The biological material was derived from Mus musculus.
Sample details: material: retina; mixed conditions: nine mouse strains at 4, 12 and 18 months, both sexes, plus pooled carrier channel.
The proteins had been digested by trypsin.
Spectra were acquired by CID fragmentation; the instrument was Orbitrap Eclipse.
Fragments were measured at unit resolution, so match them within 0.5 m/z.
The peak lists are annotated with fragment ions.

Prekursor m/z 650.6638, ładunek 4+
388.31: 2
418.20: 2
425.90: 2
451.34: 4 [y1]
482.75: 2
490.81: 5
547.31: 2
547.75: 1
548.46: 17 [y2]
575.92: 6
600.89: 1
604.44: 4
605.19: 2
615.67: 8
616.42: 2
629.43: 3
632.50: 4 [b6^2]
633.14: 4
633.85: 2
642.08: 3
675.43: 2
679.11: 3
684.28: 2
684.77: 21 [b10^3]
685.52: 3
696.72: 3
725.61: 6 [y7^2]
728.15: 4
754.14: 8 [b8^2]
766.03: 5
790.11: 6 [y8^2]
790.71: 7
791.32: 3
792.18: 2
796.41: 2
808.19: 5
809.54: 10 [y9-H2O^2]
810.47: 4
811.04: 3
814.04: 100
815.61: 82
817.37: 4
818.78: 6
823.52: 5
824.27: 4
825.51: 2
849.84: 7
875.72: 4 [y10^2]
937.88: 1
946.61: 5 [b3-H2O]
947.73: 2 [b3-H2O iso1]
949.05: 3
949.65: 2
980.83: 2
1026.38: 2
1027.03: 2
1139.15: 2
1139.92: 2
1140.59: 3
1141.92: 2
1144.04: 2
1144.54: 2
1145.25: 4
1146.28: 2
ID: [+304.2071]-LK[+304.2071]NGELENIK[+304.2071]PK[+304.2071], probability 0.99
Modified residues: a TMTpro tag on the N-terminus, a TMTpro tag on K2, a TMTpro tag on K10 and a TMTpro tag on K12
Chemical formula: C93[13C]28H207N21[15N]8O31
Monoisotopic mass: 2598.6215 Da
Mass error: +1.8 ppm
Matched intensity: 20%
From protein: Platelet-activating factor acetylhydrolase IB subunit alpha2 (Pafah1b2, Q61206)